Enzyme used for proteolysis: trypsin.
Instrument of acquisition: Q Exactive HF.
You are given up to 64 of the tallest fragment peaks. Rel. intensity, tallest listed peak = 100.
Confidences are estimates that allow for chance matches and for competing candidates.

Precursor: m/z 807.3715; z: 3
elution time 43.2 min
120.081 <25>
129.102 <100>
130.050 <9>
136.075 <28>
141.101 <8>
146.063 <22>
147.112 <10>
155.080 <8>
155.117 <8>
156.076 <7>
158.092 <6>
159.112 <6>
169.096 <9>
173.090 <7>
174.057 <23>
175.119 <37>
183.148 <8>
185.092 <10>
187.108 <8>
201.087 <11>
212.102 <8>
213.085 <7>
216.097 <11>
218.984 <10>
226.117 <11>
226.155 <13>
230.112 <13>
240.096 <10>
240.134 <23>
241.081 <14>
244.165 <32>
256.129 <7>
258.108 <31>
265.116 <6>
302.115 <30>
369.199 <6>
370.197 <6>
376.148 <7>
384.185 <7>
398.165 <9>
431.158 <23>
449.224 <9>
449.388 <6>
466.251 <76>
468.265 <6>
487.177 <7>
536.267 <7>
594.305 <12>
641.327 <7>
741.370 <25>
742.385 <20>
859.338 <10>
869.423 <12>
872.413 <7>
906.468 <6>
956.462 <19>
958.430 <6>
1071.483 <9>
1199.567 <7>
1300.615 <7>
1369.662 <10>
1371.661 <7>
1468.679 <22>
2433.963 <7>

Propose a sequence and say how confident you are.
(+42.01)-MQEYTEKPASGAESQFQPGHR
Assignment confidence: 99%

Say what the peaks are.
imm. F at 120.081; imm. Y at 136.075; PA-CO internal at 141.101; a1+ at 146.063; PG internal at 155.080; y1-NH3+ at 158.092; PA internal at 169.096; AE-CO internal at 173.090; b1+ at 174.057; y1+ at 175.119; AE internal at 201.087; SQ internal at 216.097; QP internal at 226.117; KP internal at 226.155; QE-CO internal at 230.112; QE-H2O internal at 240.096; PAS internal at 256.129; QE internal at 258.108; YT internal at 265.116; b2+ at 302.115; y3+ at 369.199; PASGA internal at 384.185; b3+ at 431.158; y4-NH3+ at 449.224; y4+ at 466.251; y5+ at 594.305; y6+ at 741.370; y7+ at 869.423; y8+ at 956.462; y12+ at 1300.615; y13+ at 1371.661; y14+ at 1468.679

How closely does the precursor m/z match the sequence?
We calculate m/z 807.3694, so the error is +2.6 ppm.

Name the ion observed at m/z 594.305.
Ion y5+ is the peak at m/z 594.305: the last 5 residues (QPGHR), charge 1+.